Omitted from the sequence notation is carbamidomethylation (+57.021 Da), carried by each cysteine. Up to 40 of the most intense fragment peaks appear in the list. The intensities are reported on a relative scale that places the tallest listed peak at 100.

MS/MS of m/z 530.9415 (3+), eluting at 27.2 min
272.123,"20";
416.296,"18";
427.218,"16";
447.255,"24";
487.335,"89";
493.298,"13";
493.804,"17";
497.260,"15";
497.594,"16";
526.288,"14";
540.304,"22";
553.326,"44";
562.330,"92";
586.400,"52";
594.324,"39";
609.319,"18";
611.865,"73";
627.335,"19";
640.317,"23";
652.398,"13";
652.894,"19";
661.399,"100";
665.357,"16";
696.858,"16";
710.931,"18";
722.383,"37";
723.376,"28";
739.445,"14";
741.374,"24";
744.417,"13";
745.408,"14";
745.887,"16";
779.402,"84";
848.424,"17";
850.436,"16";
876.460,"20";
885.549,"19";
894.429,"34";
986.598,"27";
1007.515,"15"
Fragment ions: 447.255 = y(4); 594.324 = y(5) +F; 665.357 = y(6) +A; 722.383 = y(7) +G; 779.402 = y(8) +G; 850.436 = y(9) +A; 640.317 = y(13)²⁺; 696.858 = y(14)²⁺ +I; 497.260 = y(15)³⁺ +P; 427.218 = b(4); 540.304 = b(5) +L; 627.335 = b(6) +S; 741.374 = b(7) +N; 609.319 = b(6)-H2O; 526.288 = int(PIDLS); 497.594 = y(15)³⁺ M+1
Shortlist:
1. TPIDLSNAGGAFGDKK - 0.98
Modified residues: none
Theoretical neutral mass: 1589.8049 Da
Intensity explained: 34%
Bonds covered: 12 of 15
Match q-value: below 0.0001
Likely interfering peptide: DGVVVHTGELVALKR (3+, m/z 531.64): 272.123 = b(3); 416.296 = y(3); 487.335 = y(4); 586.400 = y(5); 885.549 = y(8); 894.429 = b(9); 986.598 = y(9); 1007.515 = b(10)

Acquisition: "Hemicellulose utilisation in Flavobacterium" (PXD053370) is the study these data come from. Organism of origin: Flavobacterium sp. F52. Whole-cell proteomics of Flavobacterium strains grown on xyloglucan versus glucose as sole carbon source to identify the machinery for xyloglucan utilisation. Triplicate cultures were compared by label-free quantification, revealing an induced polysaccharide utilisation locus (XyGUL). Sample details: material: whole cells; medium: minimal A medium with glucose. Digest: trypsin. Data were collected on Orbitrap Fusion.